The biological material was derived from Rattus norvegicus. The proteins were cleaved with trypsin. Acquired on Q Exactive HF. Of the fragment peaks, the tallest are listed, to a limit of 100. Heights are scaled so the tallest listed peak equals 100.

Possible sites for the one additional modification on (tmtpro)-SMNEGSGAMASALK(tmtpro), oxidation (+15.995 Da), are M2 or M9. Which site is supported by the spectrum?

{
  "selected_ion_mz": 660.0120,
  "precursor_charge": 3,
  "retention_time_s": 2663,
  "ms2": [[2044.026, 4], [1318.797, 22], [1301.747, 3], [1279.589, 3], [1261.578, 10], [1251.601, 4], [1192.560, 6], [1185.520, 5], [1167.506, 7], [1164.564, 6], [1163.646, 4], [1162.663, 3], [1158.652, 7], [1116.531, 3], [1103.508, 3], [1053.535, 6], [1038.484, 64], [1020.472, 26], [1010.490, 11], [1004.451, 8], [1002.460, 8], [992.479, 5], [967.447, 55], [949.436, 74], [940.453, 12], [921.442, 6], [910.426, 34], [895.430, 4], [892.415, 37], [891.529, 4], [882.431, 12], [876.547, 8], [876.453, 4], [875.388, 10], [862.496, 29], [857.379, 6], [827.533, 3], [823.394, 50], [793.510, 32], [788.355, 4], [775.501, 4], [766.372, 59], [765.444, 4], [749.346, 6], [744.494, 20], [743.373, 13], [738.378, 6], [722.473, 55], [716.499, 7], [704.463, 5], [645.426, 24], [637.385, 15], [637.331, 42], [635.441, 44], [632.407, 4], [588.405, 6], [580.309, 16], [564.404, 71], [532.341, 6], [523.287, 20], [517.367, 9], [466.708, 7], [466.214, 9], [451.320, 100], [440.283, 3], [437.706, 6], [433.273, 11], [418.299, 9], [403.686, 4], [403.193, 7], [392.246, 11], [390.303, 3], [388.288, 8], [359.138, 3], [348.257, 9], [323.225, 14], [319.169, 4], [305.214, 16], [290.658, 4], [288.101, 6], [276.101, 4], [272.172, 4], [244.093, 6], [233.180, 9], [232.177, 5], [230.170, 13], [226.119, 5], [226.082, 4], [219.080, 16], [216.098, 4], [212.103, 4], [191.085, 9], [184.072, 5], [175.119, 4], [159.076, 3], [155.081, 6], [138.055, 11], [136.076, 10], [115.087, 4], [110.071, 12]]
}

The site turns out to be M9: (tmtpro)-SMNEGSGAM(ox)ASALK(tmtpro). Checked against b4 at 766.372, b7 at 967.447 and b8 at 1038.484: M9 fits, no fit for M2.

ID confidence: confident
Peak identities: y1 (451.32) | y2 (564.40) | y3 (635.44) | y4 (722.47) | y5 (793.51) | b1 (392.25) | b2 (523.29) | b3 (637.33) | b4 (766.37) | b5 (823.39) | b6 (910.43) | b7 (967.45) | b8 (1038.48) | b9 (1185.52) | y4-H2O (704.46) | y5-H2O (775.50) | y6-CH4SO (876.55) | b4-NH3 (749.35) | b6-H2O (892.42) | b7-H2O (949.44) | b8-H2O (1020.47) | b9-H2O (1167.51) | b10-CH4SO (1192.56) | b11-CH4SO (1279.59) | a4 (738.38) | a6 (882.43) | a8 (1010.49) | AS internal (159.08) | AM(ox)-CO internal (191.09) | SGA internal (216.10) | AM(ox) internal (219.08) | NE-H2O internal (226.08) | NE internal (244.09) | GAM(ox) internal (276.10) | cleaved tag (305.21)